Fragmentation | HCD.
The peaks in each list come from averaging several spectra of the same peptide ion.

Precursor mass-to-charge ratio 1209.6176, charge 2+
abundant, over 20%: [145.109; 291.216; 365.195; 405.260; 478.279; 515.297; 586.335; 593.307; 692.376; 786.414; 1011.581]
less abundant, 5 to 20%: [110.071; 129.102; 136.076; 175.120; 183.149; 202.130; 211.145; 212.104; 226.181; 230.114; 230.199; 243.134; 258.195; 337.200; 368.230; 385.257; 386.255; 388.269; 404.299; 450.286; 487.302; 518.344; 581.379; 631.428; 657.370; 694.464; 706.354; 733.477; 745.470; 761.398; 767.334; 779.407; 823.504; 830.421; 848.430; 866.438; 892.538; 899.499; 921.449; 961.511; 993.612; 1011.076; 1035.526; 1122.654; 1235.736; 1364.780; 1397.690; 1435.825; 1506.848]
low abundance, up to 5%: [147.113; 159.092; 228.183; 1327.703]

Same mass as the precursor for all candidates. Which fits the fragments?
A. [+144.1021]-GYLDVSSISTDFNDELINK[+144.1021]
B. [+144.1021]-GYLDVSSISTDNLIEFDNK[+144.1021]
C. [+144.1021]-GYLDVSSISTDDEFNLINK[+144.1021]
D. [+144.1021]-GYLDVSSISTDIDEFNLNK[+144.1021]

Answer: C

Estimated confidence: confident
Annotated peaks: 291.216 is y1; 405.260 is y2; 518.344 is y3; 631.428 is y4; 745.470 is y5; 892.538 is y6; 202.130 is b1; 365.195 is b2; 478.279 is b3; 593.307 is b4; 692.376 is b5; 779.407 is b6; 866.438 is b7; 761.398 is b6-H2O; 848.430 is b7-H2O; 961.511 is b8-H2O; 337.200 is a2; 450.286 is a3; 136.076 is imm Y; 145.109 is tag ion